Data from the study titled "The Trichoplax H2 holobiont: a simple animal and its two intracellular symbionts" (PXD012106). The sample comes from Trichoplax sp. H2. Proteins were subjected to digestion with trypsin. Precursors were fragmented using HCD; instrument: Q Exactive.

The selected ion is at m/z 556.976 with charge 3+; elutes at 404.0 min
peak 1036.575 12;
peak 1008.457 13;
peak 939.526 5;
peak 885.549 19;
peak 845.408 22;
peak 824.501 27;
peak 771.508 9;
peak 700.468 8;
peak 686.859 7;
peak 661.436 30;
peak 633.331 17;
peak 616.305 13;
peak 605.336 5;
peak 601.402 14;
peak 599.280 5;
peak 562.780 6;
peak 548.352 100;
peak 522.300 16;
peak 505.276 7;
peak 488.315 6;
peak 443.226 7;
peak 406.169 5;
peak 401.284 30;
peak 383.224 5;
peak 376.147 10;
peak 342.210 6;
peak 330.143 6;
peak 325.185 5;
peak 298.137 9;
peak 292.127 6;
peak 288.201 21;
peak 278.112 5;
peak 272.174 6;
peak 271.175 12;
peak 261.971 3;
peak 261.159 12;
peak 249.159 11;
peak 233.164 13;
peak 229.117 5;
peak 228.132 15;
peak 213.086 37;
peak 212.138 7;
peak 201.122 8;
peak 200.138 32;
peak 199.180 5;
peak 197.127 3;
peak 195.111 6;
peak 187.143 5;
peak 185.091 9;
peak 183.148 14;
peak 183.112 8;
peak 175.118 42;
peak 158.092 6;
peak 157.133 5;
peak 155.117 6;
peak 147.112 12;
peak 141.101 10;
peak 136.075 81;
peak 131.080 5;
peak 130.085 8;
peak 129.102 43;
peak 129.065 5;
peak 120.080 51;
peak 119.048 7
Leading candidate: KVNYQPDYIFLLR, 99%
Mods: none | Elemental formula: C80H121N19O20 | Matched intensity: 62% | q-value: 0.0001 | Measured neutral mass: 1667.906 Da | Order not fixed by the main ion series: K1-N3
Assignments:
120.08 Imm-F
136.08 Imm-Y
158.09 y_1-NH3
175.12 y_1
185.09 int PD-CO
213.09 int PD
233.16 int IF-CO
261.16 int IF
271.18 y_2-NH3
278.11 int NY
288.20 y_2
292.13 int YQ
325.19 b_3-NH3
342.21 b_3
376.15 int PDY
401.28 y_3
406.17 int NYQ
505.28 b_4
548.35 y_4
605.34 a_5
616.31 b_5-NH3
633.33 b_5
661.44 y_5
824.50 y_6
845.41 b_7
939.53 y_7
1036.58 y_8